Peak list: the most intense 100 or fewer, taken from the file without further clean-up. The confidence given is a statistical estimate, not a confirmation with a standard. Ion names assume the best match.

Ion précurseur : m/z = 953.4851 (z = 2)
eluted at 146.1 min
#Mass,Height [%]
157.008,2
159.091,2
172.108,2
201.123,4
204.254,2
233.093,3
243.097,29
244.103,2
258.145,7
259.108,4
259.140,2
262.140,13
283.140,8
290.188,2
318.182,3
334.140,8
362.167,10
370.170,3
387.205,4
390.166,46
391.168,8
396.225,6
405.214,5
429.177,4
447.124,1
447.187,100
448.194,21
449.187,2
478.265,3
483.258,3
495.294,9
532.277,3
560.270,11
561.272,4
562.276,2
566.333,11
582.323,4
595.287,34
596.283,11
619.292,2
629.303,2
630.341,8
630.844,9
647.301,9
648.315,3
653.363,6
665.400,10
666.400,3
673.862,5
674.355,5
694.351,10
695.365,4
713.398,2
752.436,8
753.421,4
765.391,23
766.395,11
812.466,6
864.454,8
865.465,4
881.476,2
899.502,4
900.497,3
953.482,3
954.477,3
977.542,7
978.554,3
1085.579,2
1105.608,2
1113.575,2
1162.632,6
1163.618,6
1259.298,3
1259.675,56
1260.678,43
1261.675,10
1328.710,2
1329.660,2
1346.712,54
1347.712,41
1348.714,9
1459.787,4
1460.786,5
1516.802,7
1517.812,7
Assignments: y2 = 262.140 | y4 = 595.287 | y5 = 694.351 | y6 = 765.391 | y7 = 864.454 | y8 = 977.542 | y9 = 1105.608 | y10 = 1162.632 | y11 = 1259.675 | y11^2 = 630.341 | y12 = 1346.712 | y12^2 = 673.862 | y13 = 1459.787 | y14 = 1516.802 | b2 = 243.097 | b3 = 390.166 | b4 = 447.187 | b5 = 560.270 | b6 = 647.301 | y12-18 = 1328.710 | b4-18 = 429.177 | a3 = 362.167 | a5 = 532.277 | precursor^2 = 953.482 | int. IS = 201.123 | int. GIS = 258.145 | int. PGQ = 283.140 | int. FGI = 318.182 | int. EFG = 334.140 | int. SPGQ = 370.170 | int. PGQL = 396.225 | int. FGIS = 405.214 | int. PGQLV = 495.294 | immonium W = 159.091 | b2 M+1 = 244.103 | b3 M+1 = 391.168 | b4 M+1 = 448.194 | b5 M+1 = 561.272 | b5 M+2 = 562.276 | y11^2 M+1 = 630.844 | y6 M+1 = 766.395 | y8 M+1 = 978.554 | y11 M+1 = 1260.678 | y11 M+2 = 1261.675 | y12 M+1 = 1347.712 | y12 M+2 = 1348.714 | y13 M+1 = 1460.786 | y14 M+1 = 1517.812
Suggested sequence: [Acetyl]-AEFGISPGQLVAVFWDK
Certainty: 0.99
Modifications: acetylation on the N-terminus | Chemical formula: C91H132N20O25 | Calculated monoisotopic mass: 1904.9673 Da | Mass error: -6.1 ppm | Bond coverage: 13 of 16 | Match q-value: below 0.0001 | Protein: Anamorsin (Ciapin1, G3HIL4) | Organism: Cricetulus griseus | Neutral mass: 1904.956 Da

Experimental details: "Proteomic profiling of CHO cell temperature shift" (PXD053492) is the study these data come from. In terms of species, the sample is from Cricetulus griseus. Sample conditions: strain: CHO-K1 (monoclonal antibody producing); material: cells; medium: SFM-II; treatment: 37 °C (no shift). Digestion protease: trypsin. Instrument and fragmentation method: Orbitrap Eclipse, HCD.